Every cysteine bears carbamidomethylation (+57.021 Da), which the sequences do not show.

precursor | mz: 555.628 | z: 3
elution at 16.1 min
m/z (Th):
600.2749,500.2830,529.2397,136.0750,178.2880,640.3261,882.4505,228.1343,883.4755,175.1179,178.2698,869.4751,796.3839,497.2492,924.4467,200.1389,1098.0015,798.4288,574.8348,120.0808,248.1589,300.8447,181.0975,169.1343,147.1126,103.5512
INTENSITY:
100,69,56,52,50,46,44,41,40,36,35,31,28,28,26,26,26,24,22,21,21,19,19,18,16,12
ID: REQDAPVAGLQPVER 90%
PTMs: none
Elemental formula: C70H117N23O24
Theoretical neutral mass: 1663.8642 Da
Matched intensity: 45%
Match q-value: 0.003
Protein: Latent-transforming growth factor beta-binding protein 2 (LTBP2, Q14767)
Neutral mass: 1663.862 Da
Order taken from the database: R1-D4, P6-V7, L10-Q11, P12-E14
Assigned peaks: y1 (175.12) | int(VAG) (228.13) | y4 (500.28) | b4 (529.24) | b5 (600.27) | b7 (796.38) | y7 (798.43) | y8 (869.48) | b9 (924.45)

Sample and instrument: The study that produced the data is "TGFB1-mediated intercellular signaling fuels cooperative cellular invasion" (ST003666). Species of origin: Homo sapiens. Sample details: material: conditioned medium; strain: follower subpopulation. Enzyme used for proteolysis: trypsin. MS2 spectra: HCD, acquired on Thermo Orbitrap Fusion Lumos Tribrid.